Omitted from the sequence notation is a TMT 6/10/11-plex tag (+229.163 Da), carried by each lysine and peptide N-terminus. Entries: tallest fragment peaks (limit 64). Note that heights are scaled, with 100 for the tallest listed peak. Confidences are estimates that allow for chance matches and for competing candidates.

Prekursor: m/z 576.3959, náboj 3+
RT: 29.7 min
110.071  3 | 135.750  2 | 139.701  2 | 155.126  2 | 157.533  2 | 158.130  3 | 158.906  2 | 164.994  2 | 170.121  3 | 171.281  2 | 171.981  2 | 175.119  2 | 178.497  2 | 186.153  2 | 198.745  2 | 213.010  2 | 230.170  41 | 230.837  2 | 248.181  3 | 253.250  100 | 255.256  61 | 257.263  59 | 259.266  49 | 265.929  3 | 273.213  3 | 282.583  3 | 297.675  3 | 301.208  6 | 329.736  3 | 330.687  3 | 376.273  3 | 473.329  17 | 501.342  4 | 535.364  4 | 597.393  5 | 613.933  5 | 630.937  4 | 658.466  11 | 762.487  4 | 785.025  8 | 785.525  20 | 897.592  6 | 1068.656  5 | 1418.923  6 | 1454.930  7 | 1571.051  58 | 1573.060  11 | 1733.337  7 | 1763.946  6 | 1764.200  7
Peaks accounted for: whole tag = 230.170 | y2 = 473.329 | b2 = 658.466 | b1 = 301.208 | b5 = 897.592 | y6++ = 535.364 | a1 = 273.213 | b2++ = 329.736 | y1 = 376.273
Putative IDs:
1) AKPAAKPK, probability 90%
Modifications: only the fixed ones
Elemental formula: C69[13C]16H147N15[15N]4O17
Mass error: +1.1 ppm
Share of listed intensity explained: 17%
Precursor neutral mass: 1726.166 Da
Residues whose order the peaks leave open: P3-A5

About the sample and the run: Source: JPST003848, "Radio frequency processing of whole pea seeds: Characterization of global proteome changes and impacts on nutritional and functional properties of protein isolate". The sample is from Lathyrus oleraceus subsp. oleraceus. Experimental condition: material: seed protein isolate. enzyme=trypsin. The spectra were recorded on Q Exactive.